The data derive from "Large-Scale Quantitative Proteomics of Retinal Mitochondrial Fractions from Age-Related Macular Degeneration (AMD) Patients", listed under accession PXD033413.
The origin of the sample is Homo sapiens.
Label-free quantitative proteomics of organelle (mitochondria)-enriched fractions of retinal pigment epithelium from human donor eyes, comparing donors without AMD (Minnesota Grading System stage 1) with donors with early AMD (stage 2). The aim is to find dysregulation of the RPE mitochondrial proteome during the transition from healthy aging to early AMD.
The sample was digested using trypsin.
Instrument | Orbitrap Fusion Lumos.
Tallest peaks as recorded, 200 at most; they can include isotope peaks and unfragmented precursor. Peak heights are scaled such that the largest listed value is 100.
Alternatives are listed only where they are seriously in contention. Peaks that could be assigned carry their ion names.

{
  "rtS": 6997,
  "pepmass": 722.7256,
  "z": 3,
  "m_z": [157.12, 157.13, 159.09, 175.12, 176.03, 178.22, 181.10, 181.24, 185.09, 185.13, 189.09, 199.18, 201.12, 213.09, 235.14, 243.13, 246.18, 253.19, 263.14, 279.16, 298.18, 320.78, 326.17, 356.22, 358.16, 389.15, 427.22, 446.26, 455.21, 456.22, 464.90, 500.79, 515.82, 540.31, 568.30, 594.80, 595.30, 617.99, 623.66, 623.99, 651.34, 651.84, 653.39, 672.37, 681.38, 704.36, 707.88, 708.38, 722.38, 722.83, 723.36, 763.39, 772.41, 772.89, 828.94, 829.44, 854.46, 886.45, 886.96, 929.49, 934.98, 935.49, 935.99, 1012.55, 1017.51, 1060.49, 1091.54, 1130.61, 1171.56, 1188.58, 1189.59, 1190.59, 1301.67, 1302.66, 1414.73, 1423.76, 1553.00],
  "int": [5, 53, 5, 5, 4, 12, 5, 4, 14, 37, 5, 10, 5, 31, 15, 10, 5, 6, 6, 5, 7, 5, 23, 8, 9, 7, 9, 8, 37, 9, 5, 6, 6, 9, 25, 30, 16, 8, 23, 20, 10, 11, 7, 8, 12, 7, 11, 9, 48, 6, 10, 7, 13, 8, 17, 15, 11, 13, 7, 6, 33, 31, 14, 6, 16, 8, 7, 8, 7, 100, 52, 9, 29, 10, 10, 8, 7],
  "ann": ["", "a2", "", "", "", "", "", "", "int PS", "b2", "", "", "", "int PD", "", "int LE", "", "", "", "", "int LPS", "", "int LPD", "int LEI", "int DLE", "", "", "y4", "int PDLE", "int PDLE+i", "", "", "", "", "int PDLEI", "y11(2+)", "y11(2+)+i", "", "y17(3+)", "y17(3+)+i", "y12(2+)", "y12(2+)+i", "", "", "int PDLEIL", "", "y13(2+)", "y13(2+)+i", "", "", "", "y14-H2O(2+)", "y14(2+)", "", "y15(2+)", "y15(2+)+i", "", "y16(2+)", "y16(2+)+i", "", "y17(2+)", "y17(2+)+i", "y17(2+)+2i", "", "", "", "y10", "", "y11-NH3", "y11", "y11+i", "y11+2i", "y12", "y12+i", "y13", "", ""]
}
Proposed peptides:
1) ALLPDLEILPSGDRTEIGEK | confident, 99%
Modified residues: none | Elemental formula: C95H160N24O33 | Calculated mass: 2165.1580 Da | Precursor mass error: -1.4 ppm | Bonds covered: 10 of 19 | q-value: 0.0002 | From protein: Multidrug resistance-associated protein 1 (ABCC1, P33527) | Location: 745-764 | Taxon: Homo sapiens | Residues the ladder does not order: A1-L2, S11-E16, I17-K20